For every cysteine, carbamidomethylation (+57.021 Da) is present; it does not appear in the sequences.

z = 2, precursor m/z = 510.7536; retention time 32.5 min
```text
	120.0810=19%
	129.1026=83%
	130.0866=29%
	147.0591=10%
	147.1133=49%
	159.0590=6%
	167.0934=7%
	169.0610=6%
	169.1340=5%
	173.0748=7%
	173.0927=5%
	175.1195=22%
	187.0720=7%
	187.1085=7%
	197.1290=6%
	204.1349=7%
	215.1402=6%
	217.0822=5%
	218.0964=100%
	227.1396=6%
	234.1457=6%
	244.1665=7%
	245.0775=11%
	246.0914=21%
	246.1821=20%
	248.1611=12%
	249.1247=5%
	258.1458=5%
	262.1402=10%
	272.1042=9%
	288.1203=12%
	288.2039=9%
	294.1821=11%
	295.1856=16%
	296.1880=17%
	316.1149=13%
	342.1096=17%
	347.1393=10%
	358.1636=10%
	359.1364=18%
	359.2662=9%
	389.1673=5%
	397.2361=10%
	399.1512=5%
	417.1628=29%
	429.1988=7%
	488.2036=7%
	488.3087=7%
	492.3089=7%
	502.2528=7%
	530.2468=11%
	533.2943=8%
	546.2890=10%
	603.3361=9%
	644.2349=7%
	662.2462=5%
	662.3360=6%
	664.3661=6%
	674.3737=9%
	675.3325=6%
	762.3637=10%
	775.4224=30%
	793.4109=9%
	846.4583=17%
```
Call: [+43.0058]-MATADEIVK
Assignment confidence: very high
Lower-ranked matches: none in contention
Modified residues: carbamylation on the N-terminus | Share of listed intensity explained: 56% | From protein: Triokinase/FMN cyclase (TKFC, Q3LXA3) | Species: Homo sapiens | Precursor neutral mass: 1019.493 Da | Order not fixed by the main ion series: none
Peaks accounted for:
y1+: 147.11
y2+: 246.18
y3+: 359.27
y4+: 488.31
y5+: 603.34
y6+: 674.37
y7+: 775.42
y8+: 846.46
b2+: 246.09
b3+: 347.14
b6+: 662.25
y1-H2O+: 129.10
y1-NH3+: 130.09
b6-H2O+: 644.23
a1+: 147.06
a2+: 218.10
internal TAD: 288.12
internal ADE: 316.11
internal DEI: 358.16
internal TADE: 417.16
internal ADEI: 429.20

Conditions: The biological material was derived from Homo sapiens. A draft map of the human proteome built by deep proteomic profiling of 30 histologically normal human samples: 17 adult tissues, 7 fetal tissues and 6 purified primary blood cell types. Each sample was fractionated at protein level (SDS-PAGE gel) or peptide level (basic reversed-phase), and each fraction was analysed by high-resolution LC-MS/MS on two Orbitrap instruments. The sample: clinical group: histologically normal; time: adult; material: liver; extract: SDS-PAGE gel protein fractionation; method: gel fractionation, LTQ Orbitrap Elite; fraction: 10. Digestion was done with trypsin. Fragmentation type: HCD.